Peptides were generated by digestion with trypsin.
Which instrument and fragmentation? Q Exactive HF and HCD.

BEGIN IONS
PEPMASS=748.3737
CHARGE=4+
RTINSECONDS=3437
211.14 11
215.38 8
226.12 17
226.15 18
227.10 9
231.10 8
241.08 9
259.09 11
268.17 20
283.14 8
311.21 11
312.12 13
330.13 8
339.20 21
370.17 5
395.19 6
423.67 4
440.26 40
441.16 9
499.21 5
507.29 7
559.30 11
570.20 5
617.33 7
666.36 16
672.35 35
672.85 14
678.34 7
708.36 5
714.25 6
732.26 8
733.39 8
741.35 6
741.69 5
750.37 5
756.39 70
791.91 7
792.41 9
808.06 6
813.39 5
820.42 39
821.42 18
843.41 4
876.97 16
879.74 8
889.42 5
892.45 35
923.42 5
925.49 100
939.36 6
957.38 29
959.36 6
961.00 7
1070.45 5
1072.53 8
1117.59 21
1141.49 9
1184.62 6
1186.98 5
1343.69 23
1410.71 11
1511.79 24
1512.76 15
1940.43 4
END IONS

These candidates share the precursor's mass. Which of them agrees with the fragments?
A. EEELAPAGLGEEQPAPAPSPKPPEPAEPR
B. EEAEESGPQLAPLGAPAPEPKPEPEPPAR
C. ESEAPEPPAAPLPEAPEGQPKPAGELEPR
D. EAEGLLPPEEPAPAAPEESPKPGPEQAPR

Result: B, EEAEESGPQLAPLGAPAPEPKPEPEPPAR.

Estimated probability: 99%
Marked peaks: y4 440.26 | y6 666.36 | y8 892.45 | y10 1117.59 | y10²⁺ 559.30 | y12 1343.69 | y12²⁺ 672.35 | y14 1511.79 | y14²⁺ 756.39 | y15²⁺ 791.91 | y16²⁺ 820.42 | y17²⁺ 876.97 | y18²⁺ 925.49 | y18³⁺ 617.33 | y19²⁺ 961.00 | b2 259.09 | b3 330.13 | b7 732.26 | b9 957.38 | b10 1070.45 | b11 1141.49 | b2-H2O 241.08 | b3-H2O 312.12 | b4-H2O 441.16 | b5-H2O 570.20 | b7-H2O 714.25 | b9-H2O 939.36 | a2 231.10 | int. PL 211.14 | int. PQ 226.12 | int. PK 226.15 | int. PE 227.10 | int. PLG 268.17 | int. GPQ 283.14 | int. PQL 339.20 | int. SGPQ 370.17 | int. PAPE 395.19 | int. PQLAP 507.29 | int. PEPKPE 678.34 | y15²⁺ M+1 792.41